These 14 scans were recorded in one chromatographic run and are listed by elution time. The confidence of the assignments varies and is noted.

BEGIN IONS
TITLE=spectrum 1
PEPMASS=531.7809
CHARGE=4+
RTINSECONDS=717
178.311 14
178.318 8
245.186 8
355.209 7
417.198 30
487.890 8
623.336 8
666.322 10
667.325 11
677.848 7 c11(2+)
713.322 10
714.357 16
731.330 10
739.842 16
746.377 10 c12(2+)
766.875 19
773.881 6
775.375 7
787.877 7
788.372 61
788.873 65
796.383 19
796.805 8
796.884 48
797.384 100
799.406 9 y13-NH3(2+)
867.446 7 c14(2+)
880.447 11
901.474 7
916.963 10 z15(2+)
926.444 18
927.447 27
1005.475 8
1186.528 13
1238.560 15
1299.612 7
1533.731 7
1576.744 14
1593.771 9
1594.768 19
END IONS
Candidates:
1. KFHPQKEAENQHNKILY (0.90)

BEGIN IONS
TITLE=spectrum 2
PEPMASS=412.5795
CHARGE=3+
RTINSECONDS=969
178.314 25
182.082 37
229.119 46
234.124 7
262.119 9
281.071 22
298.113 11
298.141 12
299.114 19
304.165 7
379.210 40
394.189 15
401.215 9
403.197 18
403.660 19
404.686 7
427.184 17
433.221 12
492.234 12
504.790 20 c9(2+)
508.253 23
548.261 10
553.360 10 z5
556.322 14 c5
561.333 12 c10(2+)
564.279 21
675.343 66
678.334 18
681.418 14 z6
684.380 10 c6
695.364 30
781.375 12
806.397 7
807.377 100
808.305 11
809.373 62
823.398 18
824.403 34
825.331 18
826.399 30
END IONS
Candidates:
1. QQKPGQAPRLL (0.90)

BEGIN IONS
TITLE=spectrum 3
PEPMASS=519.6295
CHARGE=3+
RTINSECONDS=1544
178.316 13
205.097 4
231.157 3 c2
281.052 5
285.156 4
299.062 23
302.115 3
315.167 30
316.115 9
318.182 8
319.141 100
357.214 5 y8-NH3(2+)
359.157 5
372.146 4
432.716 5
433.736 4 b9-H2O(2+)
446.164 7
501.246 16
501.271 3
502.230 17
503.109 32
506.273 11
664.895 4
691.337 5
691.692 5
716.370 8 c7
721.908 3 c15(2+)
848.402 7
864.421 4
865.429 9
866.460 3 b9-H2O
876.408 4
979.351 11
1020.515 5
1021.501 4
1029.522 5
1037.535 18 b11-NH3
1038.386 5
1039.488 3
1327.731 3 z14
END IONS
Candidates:
1. RGDAEAVKGIGSGKVL (0.60)

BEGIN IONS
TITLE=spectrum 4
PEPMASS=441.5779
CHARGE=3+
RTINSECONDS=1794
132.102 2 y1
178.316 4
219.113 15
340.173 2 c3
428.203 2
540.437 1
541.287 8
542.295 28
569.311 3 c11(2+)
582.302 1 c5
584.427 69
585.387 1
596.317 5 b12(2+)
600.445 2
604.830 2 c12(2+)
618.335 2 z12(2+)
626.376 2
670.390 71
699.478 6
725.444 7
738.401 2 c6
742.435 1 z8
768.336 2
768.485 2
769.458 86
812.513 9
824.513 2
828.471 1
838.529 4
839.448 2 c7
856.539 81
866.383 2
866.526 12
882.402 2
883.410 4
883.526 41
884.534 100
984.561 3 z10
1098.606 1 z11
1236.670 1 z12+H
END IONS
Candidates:
1. AHNEIRTVAAGAL (0.90)

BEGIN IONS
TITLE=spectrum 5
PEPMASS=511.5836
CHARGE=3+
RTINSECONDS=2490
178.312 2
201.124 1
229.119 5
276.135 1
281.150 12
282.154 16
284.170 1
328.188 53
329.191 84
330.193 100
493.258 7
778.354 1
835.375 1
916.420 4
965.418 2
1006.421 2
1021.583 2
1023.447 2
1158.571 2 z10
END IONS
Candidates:
1. EAGTEISRHLEGAY (0.60)

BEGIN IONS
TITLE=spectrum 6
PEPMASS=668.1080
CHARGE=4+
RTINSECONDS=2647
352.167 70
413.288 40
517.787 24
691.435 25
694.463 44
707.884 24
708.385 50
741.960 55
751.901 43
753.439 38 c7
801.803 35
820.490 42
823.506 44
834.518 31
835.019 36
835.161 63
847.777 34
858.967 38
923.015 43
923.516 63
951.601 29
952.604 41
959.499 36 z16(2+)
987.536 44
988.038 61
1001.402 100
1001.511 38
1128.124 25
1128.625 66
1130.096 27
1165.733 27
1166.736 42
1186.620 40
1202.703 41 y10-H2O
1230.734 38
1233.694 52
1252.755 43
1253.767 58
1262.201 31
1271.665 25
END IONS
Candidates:
1. LQPGSPRKPPM(+15.99)DEKSLEEARKIF (0.60)

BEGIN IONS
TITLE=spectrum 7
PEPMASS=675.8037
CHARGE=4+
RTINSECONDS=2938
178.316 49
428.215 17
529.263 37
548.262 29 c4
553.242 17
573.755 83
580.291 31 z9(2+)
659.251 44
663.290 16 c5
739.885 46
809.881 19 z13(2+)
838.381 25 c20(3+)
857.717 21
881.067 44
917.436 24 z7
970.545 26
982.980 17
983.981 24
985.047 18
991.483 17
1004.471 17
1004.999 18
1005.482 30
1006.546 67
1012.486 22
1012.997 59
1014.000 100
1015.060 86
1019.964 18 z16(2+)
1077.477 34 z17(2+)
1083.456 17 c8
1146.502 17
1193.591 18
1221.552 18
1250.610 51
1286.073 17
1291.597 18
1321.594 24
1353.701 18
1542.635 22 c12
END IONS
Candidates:
1. NEMRDQYEQMAEKNRRDAETW (0.90)

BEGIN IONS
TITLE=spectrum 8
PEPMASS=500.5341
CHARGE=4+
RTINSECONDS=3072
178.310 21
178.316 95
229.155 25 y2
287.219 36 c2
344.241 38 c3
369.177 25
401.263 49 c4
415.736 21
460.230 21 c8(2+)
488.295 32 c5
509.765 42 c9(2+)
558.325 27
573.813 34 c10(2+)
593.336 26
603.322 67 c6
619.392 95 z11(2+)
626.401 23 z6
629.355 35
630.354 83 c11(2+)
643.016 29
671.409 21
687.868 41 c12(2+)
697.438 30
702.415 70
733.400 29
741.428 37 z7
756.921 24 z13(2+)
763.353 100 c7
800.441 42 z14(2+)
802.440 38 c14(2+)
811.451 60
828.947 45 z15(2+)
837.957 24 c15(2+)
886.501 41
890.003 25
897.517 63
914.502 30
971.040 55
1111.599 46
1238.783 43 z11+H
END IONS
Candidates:
1. RLGGSDC(+57.02)RVKIDTKAIPL (0.99)

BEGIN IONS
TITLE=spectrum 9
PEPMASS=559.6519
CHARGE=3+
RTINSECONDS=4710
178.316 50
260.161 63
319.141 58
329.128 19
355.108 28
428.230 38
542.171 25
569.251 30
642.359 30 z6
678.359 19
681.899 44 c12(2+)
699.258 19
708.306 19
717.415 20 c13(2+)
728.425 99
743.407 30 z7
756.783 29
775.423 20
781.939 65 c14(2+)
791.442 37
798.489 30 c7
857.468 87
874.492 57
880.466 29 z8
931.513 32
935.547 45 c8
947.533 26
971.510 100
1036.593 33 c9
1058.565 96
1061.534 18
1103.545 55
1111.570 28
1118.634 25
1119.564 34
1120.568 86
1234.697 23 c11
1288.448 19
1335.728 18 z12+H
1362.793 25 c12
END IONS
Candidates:
1. LNVLFPPHTTPKAEL (0.99)

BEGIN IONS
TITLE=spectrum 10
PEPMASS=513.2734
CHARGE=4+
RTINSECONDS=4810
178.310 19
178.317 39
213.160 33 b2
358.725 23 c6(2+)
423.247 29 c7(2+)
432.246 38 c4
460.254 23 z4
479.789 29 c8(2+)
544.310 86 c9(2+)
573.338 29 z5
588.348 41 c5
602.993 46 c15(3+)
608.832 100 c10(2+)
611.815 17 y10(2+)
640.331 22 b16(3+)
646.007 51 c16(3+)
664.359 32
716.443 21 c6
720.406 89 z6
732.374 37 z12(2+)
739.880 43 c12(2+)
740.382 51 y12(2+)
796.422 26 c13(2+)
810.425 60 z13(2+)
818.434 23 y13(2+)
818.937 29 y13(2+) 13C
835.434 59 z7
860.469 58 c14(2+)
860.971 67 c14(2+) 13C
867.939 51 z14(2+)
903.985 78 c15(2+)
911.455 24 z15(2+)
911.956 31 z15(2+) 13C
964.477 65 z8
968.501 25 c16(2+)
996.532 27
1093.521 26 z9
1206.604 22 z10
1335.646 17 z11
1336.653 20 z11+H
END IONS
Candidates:
1. VISDRKELEEDFIKSEL (0.99)

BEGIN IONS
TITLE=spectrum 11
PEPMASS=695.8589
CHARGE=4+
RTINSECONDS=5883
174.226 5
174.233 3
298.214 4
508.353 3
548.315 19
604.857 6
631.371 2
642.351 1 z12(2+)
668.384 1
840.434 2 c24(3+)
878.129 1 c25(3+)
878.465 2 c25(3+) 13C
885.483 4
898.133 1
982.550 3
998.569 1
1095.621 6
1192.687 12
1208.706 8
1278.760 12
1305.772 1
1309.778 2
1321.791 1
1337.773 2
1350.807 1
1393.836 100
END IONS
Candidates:
1. GNEPEIGEALKEDVGPGKAVPREELF (0.60)

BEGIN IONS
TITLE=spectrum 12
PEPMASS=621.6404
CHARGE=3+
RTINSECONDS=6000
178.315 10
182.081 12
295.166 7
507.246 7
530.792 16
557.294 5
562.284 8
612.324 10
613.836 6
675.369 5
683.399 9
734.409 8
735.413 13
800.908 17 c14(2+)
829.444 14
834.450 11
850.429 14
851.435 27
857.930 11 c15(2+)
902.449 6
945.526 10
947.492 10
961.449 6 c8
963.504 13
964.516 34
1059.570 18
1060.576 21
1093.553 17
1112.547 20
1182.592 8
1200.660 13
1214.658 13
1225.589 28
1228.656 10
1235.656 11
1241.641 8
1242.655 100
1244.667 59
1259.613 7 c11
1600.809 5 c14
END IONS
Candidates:
1. SKHQDFNSAVQLVENF (0.90)

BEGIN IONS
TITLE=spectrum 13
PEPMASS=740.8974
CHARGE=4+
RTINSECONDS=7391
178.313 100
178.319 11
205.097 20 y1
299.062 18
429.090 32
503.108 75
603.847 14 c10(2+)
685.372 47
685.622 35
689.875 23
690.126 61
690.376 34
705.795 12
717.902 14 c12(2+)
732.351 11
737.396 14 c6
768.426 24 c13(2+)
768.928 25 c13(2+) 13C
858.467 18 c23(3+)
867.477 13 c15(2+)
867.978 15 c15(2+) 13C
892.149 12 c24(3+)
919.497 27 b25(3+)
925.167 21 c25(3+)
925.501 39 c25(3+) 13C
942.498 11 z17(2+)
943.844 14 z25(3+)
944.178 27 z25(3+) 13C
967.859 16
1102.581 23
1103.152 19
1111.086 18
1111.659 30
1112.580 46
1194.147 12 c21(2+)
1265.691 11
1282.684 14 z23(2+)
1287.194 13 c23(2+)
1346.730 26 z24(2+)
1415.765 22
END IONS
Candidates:
1. DHKIPEDILKEVTTPKEVPAESVTVW (0.99)

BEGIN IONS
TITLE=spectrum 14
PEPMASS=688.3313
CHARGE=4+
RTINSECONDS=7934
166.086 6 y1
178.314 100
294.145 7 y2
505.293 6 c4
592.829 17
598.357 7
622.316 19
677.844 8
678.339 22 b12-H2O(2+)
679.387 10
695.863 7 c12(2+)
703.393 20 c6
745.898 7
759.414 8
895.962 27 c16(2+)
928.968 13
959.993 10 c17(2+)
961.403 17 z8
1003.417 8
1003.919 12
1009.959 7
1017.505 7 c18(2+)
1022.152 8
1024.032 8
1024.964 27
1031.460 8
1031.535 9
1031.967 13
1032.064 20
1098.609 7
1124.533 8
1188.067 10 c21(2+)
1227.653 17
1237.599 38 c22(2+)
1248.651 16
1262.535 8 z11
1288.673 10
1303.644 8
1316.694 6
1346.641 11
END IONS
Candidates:
1. MISRTPEVTC(+57.02)VVVDVSQDDPEVQF (0.90)

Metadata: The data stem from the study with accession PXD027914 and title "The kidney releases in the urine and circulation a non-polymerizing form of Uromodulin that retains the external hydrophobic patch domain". The sample was taken from Homo sapiens. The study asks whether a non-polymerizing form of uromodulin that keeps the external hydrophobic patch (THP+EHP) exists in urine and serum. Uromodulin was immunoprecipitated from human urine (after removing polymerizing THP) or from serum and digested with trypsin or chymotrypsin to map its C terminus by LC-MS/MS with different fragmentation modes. Experimental condition: method: Orbitrap Fusion Lumos, chymotrypsin digest, EThcD. The proteins had been digested by chymotrypsin. Peptide fragmentation: EThcD.